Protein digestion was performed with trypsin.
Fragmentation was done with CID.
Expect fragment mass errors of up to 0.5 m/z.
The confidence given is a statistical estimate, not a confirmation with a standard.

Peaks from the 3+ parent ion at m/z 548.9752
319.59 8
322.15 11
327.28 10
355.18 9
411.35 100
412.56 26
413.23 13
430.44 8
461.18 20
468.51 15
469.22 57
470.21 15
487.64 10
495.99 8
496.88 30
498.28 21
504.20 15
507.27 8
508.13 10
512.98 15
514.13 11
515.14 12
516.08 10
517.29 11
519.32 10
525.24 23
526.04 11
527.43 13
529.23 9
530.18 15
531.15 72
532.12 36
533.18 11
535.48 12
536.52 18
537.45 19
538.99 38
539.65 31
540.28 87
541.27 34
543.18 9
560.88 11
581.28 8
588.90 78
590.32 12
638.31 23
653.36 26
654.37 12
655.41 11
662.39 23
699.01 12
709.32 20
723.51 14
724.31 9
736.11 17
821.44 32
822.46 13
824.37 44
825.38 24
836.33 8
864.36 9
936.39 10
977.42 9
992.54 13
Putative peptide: KDPALLADPALAFFR
Estimated confidence: 0.99
Modified residues: none
Elemental formula: C78H121N19O20
Calculated mass: 1643.9035 Da
Share of listed intensity explained: 57%
Cleavages seen: 10 of 14
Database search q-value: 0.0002
Peak annotations:
mz,ion
322.15,y2
327.28,y5^2
355.18,b7^2
411.35,y7^2
461.18,b9^2
469.22,y3
470.21,y3 iso1
496.88,b10^2
504.20,y9^2
507.27,b5-H2O
525.24,b5
540.28,y4
541.27,y4 iso1
560.88,y10^2
588.90,b12^2
638.31,b6
653.36,y5
654.37,y5 iso1
662.39,b13^2
709.32,b7
736.11,b14^2
821.44,y7
822.46,y7 iso1
824.37,b8
825.38,b8 iso1
936.39,y8
992.54,b10